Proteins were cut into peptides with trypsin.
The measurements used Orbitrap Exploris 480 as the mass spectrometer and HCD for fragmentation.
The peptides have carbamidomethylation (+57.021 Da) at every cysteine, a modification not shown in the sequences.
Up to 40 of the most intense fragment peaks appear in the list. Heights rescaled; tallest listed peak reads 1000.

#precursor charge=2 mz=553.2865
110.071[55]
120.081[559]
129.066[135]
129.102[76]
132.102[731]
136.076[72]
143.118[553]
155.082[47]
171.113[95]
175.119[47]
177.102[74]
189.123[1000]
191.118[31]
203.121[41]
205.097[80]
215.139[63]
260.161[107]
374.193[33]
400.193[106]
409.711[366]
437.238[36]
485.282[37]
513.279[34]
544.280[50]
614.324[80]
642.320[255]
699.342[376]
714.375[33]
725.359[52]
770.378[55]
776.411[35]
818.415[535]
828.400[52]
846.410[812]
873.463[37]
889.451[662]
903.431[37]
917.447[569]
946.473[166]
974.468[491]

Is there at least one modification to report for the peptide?
No reportable modification.

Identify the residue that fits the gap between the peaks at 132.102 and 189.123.
The gap is 57.021, which matches glycine (G), residue mass 57.021.

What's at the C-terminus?
L/I, that is, leucine or isoleucine.

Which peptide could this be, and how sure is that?
AGDRIEGFAGL
Confidence in the match: 99%
Next best: none in contention

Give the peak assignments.
- Imm-F, 120.081
- b2, 129.066
- y1, 132.102
- y2-H2O, 171.113
- int(GF-CO), 177.102
- y2, 189.123
- int(GF), 205.097
- y3, 260.161
- b4, 400.193
- a5, 485.282
- b5, 513.279
- parent-H2O++, 544.280
- a6, 614.324
- b6, 642.320
- b7, 699.342
- a8, 818.415
- b8-H2O, 828.400
- b8, 846.410
- a9, 889.451
- b9, 917.447
- a10, 946.473
- b10, 974.468

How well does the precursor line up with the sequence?
Theory gives m/z 553.2855; the error is then +1.9 ppm.

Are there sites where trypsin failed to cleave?
1, after R4.

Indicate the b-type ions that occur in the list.
b2, b4, b5, b6, b7, b8, b9 and b10.

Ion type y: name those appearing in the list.
y1, y2 and y3.